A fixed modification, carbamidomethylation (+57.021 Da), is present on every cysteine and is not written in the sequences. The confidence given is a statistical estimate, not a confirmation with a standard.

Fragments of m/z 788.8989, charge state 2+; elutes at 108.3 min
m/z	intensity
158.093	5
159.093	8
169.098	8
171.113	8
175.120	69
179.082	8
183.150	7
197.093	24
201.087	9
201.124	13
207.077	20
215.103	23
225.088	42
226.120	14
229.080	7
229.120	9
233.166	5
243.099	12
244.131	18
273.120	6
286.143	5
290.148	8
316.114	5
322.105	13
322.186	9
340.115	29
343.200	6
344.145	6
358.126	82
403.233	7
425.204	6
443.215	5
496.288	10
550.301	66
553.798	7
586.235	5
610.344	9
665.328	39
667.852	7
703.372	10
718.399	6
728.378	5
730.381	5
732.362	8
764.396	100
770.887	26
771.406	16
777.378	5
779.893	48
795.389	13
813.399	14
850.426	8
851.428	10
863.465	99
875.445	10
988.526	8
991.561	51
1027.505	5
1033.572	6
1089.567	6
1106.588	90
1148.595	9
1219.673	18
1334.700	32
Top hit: (ac)-EADIDKVVDFIDR, probability 80%
Marked peaks:
* 175.120 = y1
* 290.148 = y2
* 403.233 = y3
* 550.301 = y4
* 665.328 = y5
* 764.396 = y6
* 863.465 = y7
* 991.561 = y8
* 496.288 = y8++
* 1106.588 = y9
* 553.798 = y9++
* 1219.673 = y10
* 610.344 = y10++
* 1334.700 = y11
* 667.852 = y11++
* 703.372 = y12++
* 243.099 = b2
* 358.126 = b3
* 586.235 = b5
* 813.399 = b7
* 1027.505 = b9
* 158.093 = y1-NH3
* 273.120 = y2-NH3
* 1089.567 = y9-NH3
* 225.088 = b2-H2O
* 340.115 = b3-H2O
* 795.389 = b7-H2O
* 215.103 = a2
* 779.893 = precursor-H2O++
* 201.124 = int DI-CO
* 229.120 = int DI
* 244.131 = int DK
* 343.200 = int DKV
* 344.145 = int DID

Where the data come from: The sample derives from Bombyx mori. Conditions of this sample: material: whole animal; time: pupa, day 3 post-pupation; stage: pupa. Cleavage enzyme: trypsin. Instrument: Orbitrap Exploris 480; fragmentation: HCD.